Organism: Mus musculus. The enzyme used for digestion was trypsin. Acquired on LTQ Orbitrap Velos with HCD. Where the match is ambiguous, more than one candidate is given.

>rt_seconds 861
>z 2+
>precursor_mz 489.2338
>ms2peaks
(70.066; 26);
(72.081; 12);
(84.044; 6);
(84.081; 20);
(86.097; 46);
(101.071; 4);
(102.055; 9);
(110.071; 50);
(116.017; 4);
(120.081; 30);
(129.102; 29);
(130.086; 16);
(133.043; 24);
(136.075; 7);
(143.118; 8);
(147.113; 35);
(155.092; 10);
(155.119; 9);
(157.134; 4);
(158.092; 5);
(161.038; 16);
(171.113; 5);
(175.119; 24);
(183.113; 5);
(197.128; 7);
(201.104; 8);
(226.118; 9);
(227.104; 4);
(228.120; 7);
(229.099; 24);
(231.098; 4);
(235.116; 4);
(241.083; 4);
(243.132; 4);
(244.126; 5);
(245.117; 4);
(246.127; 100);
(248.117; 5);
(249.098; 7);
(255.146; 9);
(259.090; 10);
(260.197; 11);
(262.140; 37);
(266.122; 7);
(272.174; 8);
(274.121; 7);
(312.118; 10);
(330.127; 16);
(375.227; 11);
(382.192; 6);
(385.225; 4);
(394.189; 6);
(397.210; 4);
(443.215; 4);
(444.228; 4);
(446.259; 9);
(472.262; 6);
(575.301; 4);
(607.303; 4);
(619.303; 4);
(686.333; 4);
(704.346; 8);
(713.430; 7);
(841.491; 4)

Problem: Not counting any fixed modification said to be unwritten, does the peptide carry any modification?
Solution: Yes, the peptide has carbamidomethylation on C1.

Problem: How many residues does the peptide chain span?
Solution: It contains 8 residues.

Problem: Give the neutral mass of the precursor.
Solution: 976.453 Da, which is the difference m/z − 1.00728 multiplied by 2.

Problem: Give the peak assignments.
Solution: y1 at 147.113; y2 at 262.140; y3 at 375.227; y4 at 446.259; y5 at 575.301; y6 at 704.346; b2 at 274.121; y1-H2O at 129.102; y1-NH3 at 130.086; y2-H2O at 244.126; y2-NH3 at 245.117; y6-H2O at 686.333; a1 at 133.043; a2 at 246.127; internal EEA-H2O at 312.118; internal EEA at 330.127; internal IEEA at 443.215; immonium E-H2O at 84.044; immonium K-NH3 at 84.081; immonium L/I at 86.097; immonium E at 102.055

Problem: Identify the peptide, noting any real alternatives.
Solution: C[Carbamidomethyl]IEEAIDK
Confidence: very strong